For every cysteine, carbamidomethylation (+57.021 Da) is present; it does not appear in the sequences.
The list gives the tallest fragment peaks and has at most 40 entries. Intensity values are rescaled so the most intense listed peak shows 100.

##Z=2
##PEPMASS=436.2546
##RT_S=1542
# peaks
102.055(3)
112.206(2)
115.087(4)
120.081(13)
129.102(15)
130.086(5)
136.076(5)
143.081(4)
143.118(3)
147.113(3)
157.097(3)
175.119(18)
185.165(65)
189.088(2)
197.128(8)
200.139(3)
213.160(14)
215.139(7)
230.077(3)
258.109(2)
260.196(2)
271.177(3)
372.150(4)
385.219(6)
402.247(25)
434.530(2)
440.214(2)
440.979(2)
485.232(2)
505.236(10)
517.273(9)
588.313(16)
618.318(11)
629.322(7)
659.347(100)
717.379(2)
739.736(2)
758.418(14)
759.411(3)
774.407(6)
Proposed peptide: LVAADNIR - near certain
Molecular formula: C37H66N12O12; Calculated monoisotopic mass: 870.4923 Da; Mass error: +2.7 ppm; Bonds covered: 6 of 7; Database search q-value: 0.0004; Observed mass: 870.495 Da
Ion assignments:
- 115.087: int. AA-CO
- 143.081: int. AA
- 175.119: y1
- 185.165: a2
- 213.160: b2
- 230.077: int. DN
- 258.109: int. AAD
- 271.177: y2-NH3
- 372.150: int. AADN
- 385.219: y3-NH3
- 402.247: y3
- 517.273: y4
- 588.313: y5
- 659.347: y6
- 758.418: y7

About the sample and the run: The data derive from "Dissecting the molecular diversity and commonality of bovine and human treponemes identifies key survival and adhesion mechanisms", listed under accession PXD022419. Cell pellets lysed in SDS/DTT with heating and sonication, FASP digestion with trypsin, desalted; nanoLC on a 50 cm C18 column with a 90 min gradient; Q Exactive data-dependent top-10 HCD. Conditions of this sample: organism: Treponema pedis; material: cell pellet. Cleavage enzyme: trypsin. What were the spectra measured on? Q Exactive.